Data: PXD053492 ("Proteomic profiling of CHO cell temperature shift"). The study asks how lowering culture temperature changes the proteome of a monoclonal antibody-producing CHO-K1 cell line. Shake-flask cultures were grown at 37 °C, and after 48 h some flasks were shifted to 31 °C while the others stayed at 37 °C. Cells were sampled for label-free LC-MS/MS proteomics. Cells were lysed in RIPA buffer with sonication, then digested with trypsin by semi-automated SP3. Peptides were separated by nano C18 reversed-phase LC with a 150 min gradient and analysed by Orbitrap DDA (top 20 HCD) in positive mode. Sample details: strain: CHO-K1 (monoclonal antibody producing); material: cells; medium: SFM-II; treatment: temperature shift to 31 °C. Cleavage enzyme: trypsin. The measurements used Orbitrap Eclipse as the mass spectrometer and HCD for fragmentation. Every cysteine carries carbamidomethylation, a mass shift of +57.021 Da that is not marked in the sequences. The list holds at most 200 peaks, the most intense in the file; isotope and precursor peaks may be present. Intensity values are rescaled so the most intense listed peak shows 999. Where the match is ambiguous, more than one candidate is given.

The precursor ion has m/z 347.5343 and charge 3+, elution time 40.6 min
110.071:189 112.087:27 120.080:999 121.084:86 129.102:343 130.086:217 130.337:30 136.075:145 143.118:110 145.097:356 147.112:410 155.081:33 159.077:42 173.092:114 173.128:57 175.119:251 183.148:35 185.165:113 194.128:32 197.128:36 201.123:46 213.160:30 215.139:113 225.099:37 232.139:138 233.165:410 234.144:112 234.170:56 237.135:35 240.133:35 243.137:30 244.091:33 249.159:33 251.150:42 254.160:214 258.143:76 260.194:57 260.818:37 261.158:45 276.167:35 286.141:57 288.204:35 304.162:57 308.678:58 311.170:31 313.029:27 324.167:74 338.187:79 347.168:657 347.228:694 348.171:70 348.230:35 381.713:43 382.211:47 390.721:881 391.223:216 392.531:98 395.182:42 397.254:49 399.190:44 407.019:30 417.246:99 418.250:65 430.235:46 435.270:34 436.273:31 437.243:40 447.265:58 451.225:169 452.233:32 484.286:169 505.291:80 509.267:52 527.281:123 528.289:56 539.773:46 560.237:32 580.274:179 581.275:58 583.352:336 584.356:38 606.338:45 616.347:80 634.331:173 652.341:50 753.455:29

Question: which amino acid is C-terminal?
Residue: lysine (K).

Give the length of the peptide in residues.
A total of 9 residues.

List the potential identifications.
1. FLPRPPGEK | strong
2. FLLFMKNK | very weak
Different peptides fit this precursor.

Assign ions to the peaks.
y1+ 147.112, y5+ 527.281, y7++ 390.721, y7+++ 260.818, y8++ 447.265, b2+ 261.158, y1-H2O+ 129.102, y1-NH3+ 130.086, y2-H2O+ 258.143, y5-H2O+ 509.267, y7-H2O++ 381.713, y7-NH3++ 382.211, a2+ 233.165, internal PRPPG 505.291, internal PRPPGE 634.331, immonium R-NH3 112.087, immonium F 120.080, immonium F iso1 121.084, a2+ iso1 234.170, y7++ iso1 391.223, y5+ iso1 528.289
Likely interfering peptide: TADGIVSHLK, 3+, precursor 347.53. Ions: b2+ 173.092, y2+ 260.194, y3+ 397.254, y4+ 484.286, y5+ 583.352, y7+ 753.455